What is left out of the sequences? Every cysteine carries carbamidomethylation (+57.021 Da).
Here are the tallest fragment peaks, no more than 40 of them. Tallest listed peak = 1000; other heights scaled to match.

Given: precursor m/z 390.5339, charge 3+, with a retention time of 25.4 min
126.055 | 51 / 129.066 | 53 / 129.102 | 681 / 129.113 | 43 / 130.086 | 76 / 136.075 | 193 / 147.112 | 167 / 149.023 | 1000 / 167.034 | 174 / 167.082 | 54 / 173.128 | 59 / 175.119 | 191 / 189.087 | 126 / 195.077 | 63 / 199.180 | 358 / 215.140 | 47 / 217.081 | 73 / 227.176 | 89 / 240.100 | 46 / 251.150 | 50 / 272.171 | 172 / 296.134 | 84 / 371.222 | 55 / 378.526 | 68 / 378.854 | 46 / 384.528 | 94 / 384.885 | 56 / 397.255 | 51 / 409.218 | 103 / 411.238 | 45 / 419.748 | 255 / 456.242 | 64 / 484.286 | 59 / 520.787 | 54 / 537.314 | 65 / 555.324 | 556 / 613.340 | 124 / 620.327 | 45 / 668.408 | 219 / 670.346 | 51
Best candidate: SEDPKNNIPR
P(correct): 0.99
Precursor mass error: -3.2 ppm | Share of listed intensity explained: 20% | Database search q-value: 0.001 | Neutral mass: 1168.580 Da | Termini: one end was not made by the enzyme | Residues the ladder does not order: S1-E2, N6-I8
Assigned peaks:
- y1, 175.12
- y2, 272.17
- y5, 613.34
- y6++, 371.22
- y7++, 419.75
- b2, 217.08
- y7-NH3++, 411.24
- a2, 189.09
- prec-H2O+++, 384.53
- R immonium, 129.11

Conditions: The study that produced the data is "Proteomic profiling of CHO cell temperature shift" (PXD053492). The sample is from Cricetulus griseus. Sample details: strain: CHO-K1 (monoclonal antibody producing); material: cells; medium: SFM-II; treatment: 37 °C (no shift). The proteins underwent trypsin digestion. Tandem mass spectra were obtained on Orbitrap Eclipse by means of HCD fragmentation.